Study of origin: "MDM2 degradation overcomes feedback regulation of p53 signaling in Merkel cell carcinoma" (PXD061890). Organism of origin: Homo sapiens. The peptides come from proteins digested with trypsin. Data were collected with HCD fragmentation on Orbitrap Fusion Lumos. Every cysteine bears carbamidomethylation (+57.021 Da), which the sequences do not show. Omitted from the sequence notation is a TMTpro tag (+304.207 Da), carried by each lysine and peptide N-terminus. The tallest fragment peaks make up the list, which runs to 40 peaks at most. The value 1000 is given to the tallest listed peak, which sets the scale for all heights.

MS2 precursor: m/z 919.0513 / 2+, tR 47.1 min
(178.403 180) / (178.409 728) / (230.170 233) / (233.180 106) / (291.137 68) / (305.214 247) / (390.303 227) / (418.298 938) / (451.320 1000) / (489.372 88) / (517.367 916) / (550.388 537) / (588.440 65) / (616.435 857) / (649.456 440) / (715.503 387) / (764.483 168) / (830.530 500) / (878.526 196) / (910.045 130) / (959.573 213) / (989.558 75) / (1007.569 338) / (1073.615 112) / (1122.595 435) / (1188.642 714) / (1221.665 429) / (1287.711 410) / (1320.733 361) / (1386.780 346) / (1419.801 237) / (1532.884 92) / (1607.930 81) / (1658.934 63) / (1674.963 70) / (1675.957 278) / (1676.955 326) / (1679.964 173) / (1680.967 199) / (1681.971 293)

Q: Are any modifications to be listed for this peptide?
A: No, none.

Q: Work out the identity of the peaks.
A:
451.320  y1
550.388  y2
649.456  y3
764.483  y4
878.526  y5
1007.569  y6
1122.595  y7
1221.665  y8
1320.733  y9
1419.801  y10
418.298  b1
517.367  b2
616.435  b3
715.503  b4
830.530  b5
959.573  b6
1073.615  b7
1188.642  b8
1287.711  b9
1386.780  b10
989.558  y6-H2O
390.303  a1
489.372  a2
588.440  a3
910.045  precursor-H2O 2+
305.214  cleaved tag

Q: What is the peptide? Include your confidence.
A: LVVVDENDVVK
Probability correct: 99%

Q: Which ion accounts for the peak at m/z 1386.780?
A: The annotation at m/z 1386.780 is b10, which stands for the first 10 residues (LVVVDENDVV), charge 1+.